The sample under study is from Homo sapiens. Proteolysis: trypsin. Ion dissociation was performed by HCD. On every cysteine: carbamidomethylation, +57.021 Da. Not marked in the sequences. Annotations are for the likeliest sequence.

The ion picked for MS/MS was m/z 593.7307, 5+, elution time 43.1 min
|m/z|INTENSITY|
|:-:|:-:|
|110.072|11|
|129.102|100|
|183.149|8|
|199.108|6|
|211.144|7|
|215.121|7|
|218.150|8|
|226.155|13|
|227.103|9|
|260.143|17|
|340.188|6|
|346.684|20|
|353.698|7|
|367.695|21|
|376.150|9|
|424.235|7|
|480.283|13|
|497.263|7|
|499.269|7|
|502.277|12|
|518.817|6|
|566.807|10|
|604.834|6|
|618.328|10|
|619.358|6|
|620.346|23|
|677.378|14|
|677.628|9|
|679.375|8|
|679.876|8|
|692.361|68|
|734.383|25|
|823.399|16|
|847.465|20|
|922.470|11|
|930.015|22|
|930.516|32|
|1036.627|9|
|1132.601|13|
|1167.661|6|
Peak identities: 218.150: y(2), 480.283: y(4), 692.361: y(6), 346.684: y(6)^2, 823.399: y(7), 922.470: y(8), 1132.601: y(10), 566.807: y(10)^2, 930.015: y(17)^2, 620.346: y(17)^3, 260.143: b(2), 497.263: b(9)^2, 679.375: b(13)^2, 129.102: y(1)-H2O, 183.149: internal IP-CO, 199.108: internal PE-CO, 211.144: internal IP, 226.155: internal KP, 227.103: internal PE, 340.188: internal PEL, 376.150: internal PDY, 502.277: internal PPGHI, 110.072: imm. H, 679.876: b(13)^2 M+1, 930.516: y(17)^2 M+1
Potential peptides:
1. MKPELLSGHIPPGHIPKPIVMPDYVAK, 0.90
Modifications: none
Elemental formula: C138H222N34O34S2
Share of listed intensity explained: 74%
Source protein: MARVEL domain-containing protein 2 (MARVELD2, Q8N4S9)
Precursor neutral mass: 2963.617 Da